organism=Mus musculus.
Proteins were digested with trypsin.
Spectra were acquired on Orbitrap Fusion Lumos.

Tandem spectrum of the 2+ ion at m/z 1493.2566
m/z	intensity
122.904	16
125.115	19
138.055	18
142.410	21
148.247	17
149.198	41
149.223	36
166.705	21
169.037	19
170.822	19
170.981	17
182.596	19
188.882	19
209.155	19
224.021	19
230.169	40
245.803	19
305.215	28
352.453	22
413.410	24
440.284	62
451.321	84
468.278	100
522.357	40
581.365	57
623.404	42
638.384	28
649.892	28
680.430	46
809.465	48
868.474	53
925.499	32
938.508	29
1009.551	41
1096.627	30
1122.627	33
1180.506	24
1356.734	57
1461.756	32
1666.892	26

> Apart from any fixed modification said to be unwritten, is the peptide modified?
Yes. To be listed: a TMTpro tag on the N-terminus, oxidation on M9 and a TMTpro tag on K23.

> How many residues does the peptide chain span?
The peptide has 23 residues.

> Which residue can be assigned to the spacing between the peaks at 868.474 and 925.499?
Measured gap 57.025 versus residue mass 57.021: a match to glycine (G).

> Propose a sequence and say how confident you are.
(+304.21)-YIGTEGGGM(+15.99)DQSISFLAEEGTAK(+304.21), very high

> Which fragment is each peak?
b1: 468.278
y1: 451.321
a1: 440.284
y10: 1356.734
b2: 581.365
b5: 868.474
y5: 809.465
y4: 680.430
y3: 623.404
y7: 1009.551
y2: 522.357
y8: 1122.627
b6: 925.499
y6: 938.508
b3: 638.384
cleaved tag: 305.215
y13-H2O: 1666.892

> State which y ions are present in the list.
y1, y2, y3, y4, y5, y6, y7, y8 and y10.